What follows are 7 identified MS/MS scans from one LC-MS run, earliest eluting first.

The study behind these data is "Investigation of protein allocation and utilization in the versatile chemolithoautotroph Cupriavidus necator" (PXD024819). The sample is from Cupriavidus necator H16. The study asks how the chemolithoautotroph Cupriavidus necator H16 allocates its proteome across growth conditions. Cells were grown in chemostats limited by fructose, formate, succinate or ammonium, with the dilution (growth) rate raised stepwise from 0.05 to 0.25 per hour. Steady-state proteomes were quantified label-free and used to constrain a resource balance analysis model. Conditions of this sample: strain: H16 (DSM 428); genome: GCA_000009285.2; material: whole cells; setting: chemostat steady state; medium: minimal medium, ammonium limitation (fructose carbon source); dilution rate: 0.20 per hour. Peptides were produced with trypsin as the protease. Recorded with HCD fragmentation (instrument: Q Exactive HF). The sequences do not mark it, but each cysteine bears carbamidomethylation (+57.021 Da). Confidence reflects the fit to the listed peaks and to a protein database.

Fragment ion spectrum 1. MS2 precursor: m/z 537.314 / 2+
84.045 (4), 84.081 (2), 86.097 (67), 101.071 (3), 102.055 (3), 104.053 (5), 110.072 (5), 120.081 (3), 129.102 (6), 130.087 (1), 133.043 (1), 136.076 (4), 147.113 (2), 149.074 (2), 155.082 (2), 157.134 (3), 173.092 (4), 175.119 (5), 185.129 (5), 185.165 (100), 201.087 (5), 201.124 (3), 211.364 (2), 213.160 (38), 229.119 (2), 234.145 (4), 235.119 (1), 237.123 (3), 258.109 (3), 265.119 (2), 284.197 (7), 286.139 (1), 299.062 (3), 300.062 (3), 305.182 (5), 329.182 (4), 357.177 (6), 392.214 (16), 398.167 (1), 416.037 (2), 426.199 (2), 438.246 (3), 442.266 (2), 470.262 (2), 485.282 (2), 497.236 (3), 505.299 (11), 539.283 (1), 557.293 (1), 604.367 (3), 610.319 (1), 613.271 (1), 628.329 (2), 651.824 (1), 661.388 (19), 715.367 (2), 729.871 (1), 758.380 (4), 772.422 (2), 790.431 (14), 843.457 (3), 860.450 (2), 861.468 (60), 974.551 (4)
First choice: VIAEGVISASK
How sure: firm, 99%
Matched intensity: 84%
From protein: Succinate--CoA ligase [ADP-forming] subunit beta (sucC, Q0KE75)
Location: 327-337
Species: Cupriavidus necator
Assignments: imm. E-18 at 84.045, imm. K-17 at 84.081, imm. L/I at 86.097, imm. E at 102.055, y1-18 at 129.102, y1-17 at 130.087, y1 at 147.113, internal-IA-28 at 157.134, internal-AE-28 at 173.092, internal-IA at 185.129, a2 at 185.165, internal-AE at 201.087, internal-IS at 201.124, b2 at 213.160, y2 at 234.145, internal-AEG at 258.109, b3 at 284.197, internal-EGV at 286.139, y3 at 305.182, internal-AEGV at 357.177, y4 at 392.214, a5 at 442.266, b5 at 470.262, y5 at 505.299, y6 at 604.367, y7 at 661.388, y8-18 at 772.422, y8 at 790.431, y9-18 at 843.457, y9 at 861.468, y10 at 974.551

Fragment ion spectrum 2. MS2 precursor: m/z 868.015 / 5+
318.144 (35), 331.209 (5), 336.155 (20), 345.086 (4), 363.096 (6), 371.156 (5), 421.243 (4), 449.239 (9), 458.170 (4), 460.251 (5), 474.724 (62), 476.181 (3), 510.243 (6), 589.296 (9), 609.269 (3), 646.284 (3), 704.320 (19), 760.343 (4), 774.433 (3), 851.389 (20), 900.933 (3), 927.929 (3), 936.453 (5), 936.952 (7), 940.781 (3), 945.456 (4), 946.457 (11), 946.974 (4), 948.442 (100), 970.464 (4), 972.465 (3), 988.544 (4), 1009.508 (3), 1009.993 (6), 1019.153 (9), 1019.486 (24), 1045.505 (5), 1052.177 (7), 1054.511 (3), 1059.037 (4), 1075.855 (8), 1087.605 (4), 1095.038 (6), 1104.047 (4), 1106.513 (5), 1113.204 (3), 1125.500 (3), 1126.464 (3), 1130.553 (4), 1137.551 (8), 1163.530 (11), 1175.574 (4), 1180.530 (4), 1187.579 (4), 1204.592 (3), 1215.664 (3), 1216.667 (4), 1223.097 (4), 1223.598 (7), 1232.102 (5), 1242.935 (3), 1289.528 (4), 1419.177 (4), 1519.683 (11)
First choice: STFLCDSLGQAVFAPHIQIHEQPHTPGAMGSAPFDEEGVR isolated at M+2
How sure: good, 90%
Matched intensity: 75%
From protein: Metalloprotease PmbA (pmbA, Q0K887)
Location: 274-313
Species: Cupriavidus necator
Assignments: b3-18 at 318.144, y3 at 331.209, b3 at 336.155, internal-CDS-18 at 345.086, internal-CDS at 363.096, a4 at 421.243, b4 at 449.239, y4 at 460.251, y8^2+ at 474.724, internal-LCDS at 476.181, y9^2+ at 510.243, y5 at 589.296, b5 at 609.269, y6 at 704.320, y15^2+ at 760.343, y7 at 851.389, y18^2+ at 927.929, y26^3+ at 946.457, y8 at 948.442, y28^3+ at 1019.153, y9 at 1019.486, y29^3+ at 1052.177, y30^3+ at 1075.855, y10 at 1106.513, y32^3+ at 1137.551, y11 at 1163.530, b11 at 1180.530, y26^2+ at 1419.177, y15 at 1519.683

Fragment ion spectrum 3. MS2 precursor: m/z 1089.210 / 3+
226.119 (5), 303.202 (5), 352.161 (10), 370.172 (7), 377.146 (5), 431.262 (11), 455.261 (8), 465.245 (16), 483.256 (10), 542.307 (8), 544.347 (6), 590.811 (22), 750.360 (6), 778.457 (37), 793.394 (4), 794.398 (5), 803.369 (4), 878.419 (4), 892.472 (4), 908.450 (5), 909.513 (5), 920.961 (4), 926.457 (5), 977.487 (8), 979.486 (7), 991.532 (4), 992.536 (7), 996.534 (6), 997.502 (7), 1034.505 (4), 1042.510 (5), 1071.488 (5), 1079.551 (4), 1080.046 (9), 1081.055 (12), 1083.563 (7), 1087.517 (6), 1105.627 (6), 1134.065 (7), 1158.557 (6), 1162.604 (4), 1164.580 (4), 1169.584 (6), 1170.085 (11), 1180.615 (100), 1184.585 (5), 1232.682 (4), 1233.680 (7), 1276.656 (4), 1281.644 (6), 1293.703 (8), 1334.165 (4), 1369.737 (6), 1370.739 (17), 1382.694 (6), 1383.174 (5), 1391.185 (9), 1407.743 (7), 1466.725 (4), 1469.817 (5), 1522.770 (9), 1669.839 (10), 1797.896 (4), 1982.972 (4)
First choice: GSGPALNDTLAGQVNAQFDNLPSSMPHIQVGK isolated at M+2
How sure: firm, 99%
Matched intensity: 69%
Assignments: internal-GPA at 226.119, y3 at 303.202, b5-18 at 352.161, b5 at 370.172, internal-FDN at 377.146, y4 at 431.262, a6 at 455.261, b6-18 at 465.245, b6 at 483.256, y5 at 544.347, y11^2+ at 590.811, y7 at 778.457, y8-17 at 892.472, b10-18 at 908.450, b10 at 926.457, b11-18 at 979.486, y9 at 996.534, b11 at 997.502, y10 at 1083.563, y21^2+ at 1134.065, y11-18 at 1162.604, y22^2+ at 1169.584, y22^2+ 13C at 1170.085, y11 at 1180.615, y24^2+ at 1276.656, b14 at 1281.644, y12 at 1293.703, y25^2+ at 1334.165, y26^2+ at 1391.185, y13 at 1407.743, b16 at 1466.725, y14 at 1522.770, y15 at 1669.839, y16 at 1797.896, y18 at 1982.972

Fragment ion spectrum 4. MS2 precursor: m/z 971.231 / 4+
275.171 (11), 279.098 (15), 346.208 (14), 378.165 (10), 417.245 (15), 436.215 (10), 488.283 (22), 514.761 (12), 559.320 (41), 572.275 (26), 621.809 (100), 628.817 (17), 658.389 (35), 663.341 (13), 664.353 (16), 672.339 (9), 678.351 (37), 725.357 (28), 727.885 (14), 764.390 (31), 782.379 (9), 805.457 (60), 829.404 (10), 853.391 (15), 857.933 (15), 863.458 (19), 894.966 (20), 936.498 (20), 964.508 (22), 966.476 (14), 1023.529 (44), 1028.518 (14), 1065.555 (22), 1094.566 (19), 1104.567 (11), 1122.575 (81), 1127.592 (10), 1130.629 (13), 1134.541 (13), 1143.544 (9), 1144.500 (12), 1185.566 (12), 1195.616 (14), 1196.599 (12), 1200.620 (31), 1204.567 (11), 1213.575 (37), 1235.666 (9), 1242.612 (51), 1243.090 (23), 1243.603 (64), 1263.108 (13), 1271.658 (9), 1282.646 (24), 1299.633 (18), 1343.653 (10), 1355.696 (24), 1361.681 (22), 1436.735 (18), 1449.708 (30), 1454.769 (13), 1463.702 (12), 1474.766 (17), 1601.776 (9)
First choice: VPVADRENFVDIVGTGGDGSHTFNISTASMFVAAAAGAK isolated at M+2
How sure: firm, 99%
Matched intensity: 57%
From protein: Anthranilate phosphoribosyltransferase (trpD, Q0K6I1)
Location: 70-108
Species: Cupriavidus necator
Assignments: y3 at 275.171, y4 at 346.208, y5 at 417.245, y6 at 488.283, b9^2+ at 514.761, y7 at 559.320, b11^2+ at 621.809, y8 at 658.389, b12^2+ at 678.351, b13^2+ at 727.885, y9 at 805.457, y10 at 936.498, p-17^4+ at 966.476, y11 at 1023.529, b9 at 1028.518, y12 at 1094.566, b10 at 1127.592, y24^2+ at 1134.541, y13 at 1195.616, y26-18^2+ at 1204.567, y26^2+ at 1213.575, b11 at 1242.612, b24^2+ at 1243.090, b24^2+ 13C at 1243.603, y27^2+ at 1263.108, y14 at 1282.646, b25^2+ at 1299.633, b12 at 1355.696, b13 at 1454.769, b29-18^2+ at 1463.702

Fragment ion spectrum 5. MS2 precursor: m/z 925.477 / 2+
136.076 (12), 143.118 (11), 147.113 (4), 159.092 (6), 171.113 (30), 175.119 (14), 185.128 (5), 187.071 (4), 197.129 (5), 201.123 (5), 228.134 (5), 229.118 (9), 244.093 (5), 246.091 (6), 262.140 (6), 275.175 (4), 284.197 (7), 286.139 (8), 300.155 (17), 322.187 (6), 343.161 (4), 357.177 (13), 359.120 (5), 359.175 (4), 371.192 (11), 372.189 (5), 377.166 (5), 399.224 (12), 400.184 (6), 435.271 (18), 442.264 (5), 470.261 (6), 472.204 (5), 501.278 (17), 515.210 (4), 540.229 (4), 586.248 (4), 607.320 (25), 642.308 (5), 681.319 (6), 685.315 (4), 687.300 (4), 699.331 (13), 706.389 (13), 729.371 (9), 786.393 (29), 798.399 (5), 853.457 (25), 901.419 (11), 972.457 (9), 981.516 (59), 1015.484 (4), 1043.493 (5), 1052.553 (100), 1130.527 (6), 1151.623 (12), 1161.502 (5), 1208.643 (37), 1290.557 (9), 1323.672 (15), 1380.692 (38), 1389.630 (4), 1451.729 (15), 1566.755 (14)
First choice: VALDAGN[Deamidated]GVAGAFVGDLFR
How sure: firm, 99%
Matched intensity: 75%
From protein: Phosphomannomutase (manB2, Q0K7R0)
Location: 173-191
Species: Cupriavidus necator
Assignments: a2 at 143.118, b2 at 171.113, y1 at 175.119, internal-AL at 185.128, internal-DA at 187.071, internal-LD-28 at 201.123, internal-GVA at 228.134, internal-LD at 229.118, internal-DAG at 244.093, b3 at 284.197, internal-GDL at 286.139, internal-ALD at 300.155, y2 at 322.187, internal-N[Deamidated]GVA at 343.161, internal-LDAG at 357.177, internal-DAGN[Deamidated] at 359.120, internal-ALDA at 371.192, b4 at 399.224, y3 at 435.271, a5 at 442.264, b5 at 470.261, y5 at 607.320, b7 at 642.308, b8-18 at 681.319, b8 at 699.331, y6 at 706.389, b9 at 798.399, y7 at 853.457, y9 at 981.516, y10 at 1052.553, y11 at 1151.623, y12 at 1208.643, y13 at 1323.672, y14 at 1380.692, y15 at 1451.729, y16 at 1566.755

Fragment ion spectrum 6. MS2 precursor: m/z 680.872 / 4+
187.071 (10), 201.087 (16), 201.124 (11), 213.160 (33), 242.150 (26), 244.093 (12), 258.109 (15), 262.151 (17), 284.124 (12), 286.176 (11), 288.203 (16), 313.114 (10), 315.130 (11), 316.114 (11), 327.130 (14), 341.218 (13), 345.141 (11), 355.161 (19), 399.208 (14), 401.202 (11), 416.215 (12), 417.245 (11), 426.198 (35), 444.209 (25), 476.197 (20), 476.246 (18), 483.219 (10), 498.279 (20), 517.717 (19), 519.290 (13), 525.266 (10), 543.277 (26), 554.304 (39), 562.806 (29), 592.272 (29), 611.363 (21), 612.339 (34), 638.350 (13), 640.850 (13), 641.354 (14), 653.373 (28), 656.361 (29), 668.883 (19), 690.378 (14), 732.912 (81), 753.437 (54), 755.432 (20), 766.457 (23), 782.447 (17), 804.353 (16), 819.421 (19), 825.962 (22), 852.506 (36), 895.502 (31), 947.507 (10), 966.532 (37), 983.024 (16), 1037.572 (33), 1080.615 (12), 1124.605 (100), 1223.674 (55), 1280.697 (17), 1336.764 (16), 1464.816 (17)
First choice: AADSVVLVADQSVGAIVSAAELVHELR isolated at M+1
How sure: firm, 99%
Matched intensity: 70%
From protein: Flp pilus assembly ATPase (cpaE2, Q0K4T7)
Location: 277-303
Species: Cupriavidus necator
Assignments: internal-AD at 187.071, internal-AE at 201.087, internal-VL at 213.160, internal-GAI at 242.150, internal-DQ at 244.093, b3 at 258.109, internal-SVV at 286.176, y2 at 288.203, internal-ADQ at 315.130, b4-18 at 327.130, internal-VGAI at 341.218, b4 at 345.141, internal-DSVV at 401.202, a5 at 416.215, y3 at 417.245, b5-18 at 426.198, b5 at 444.209, y9^2+ at 519.290, b6-18 at 525.266, b6 at 543.277, y4 at 554.304, y10^2+ at 562.806, y11^2+ at 612.339, b7-18 at 638.350, y5 at 653.373, b7 at 656.361, y12^2+ at 668.883, y14^2+ at 732.912, b8 at 755.432, y6 at 766.457, y15^2+ at 782.447, y16^2+ at 825.962, y7 at 895.502, y18^2+ at 947.507, y8 at 966.532, y19^2+ at 983.024, y9 at 1037.572, y10 at 1124.605, y11 at 1223.674, y12 at 1336.764, y14 at 1464.816

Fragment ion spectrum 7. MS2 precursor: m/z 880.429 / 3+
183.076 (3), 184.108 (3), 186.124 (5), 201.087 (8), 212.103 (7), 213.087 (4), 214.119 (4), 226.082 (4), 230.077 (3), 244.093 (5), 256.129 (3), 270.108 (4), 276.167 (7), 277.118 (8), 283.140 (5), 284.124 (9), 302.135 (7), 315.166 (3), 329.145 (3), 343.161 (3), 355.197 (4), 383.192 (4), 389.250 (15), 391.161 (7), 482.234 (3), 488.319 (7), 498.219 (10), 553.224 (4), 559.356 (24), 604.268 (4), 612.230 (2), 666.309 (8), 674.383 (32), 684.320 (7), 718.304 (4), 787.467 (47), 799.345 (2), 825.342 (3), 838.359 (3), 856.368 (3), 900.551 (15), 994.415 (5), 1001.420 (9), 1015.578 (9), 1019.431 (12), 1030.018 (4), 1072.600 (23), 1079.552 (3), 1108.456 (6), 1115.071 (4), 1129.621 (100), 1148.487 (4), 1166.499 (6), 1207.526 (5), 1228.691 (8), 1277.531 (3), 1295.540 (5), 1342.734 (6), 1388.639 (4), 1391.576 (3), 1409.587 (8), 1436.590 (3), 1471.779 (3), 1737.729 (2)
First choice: EATPDGIDGYFENVGGDILDAVLTR isolated at M+2
How sure: firm, 99%
Matched intensity: 86%
From protein: NADP-dependent oxidoreductase (H16_A1533, Q0KBF6)
Location: 214-238
Species: Cupriavidus necator
Assignments: b2-18 at 183.076, y3-18^2+ at 186.124, b2 at 201.087, internal-PD at 213.087, internal-NV at 214.119, internal-EN-18 at 226.082, internal-GGD at 230.077, internal-EN at 244.093, internal-PDG at 270.108, y2 at 276.167, internal-FE at 277.118, b3-18 at 284.124, b3 at 302.135, internal-VGGD at 329.145, internal-ENV at 343.161, internal-PDGI at 383.192, y3 at 389.250, internal-FEN at 391.161, y4 at 488.319, internal-PDGID at 498.219, b6-18 at 553.224, y5 at 559.356, b7-18 at 666.309, y6 at 674.383, b7 at 684.320, y7 at 787.467, b8 at 799.345, b9-18 at 838.359, b9 at 856.368, y8 at 900.551, b10-18 at 1001.420, y9 at 1015.578, b10 at 1019.431, y10 at 1072.600, y11 at 1129.621, b11-18 at 1148.487, b11 at 1166.499, y12 at 1228.691, b12-18 at 1277.531, b12 at 1295.540, y13 at 1342.734, b13-18 at 1391.576, b13 at 1409.587, y14 at 1471.779, b17 at 1737.729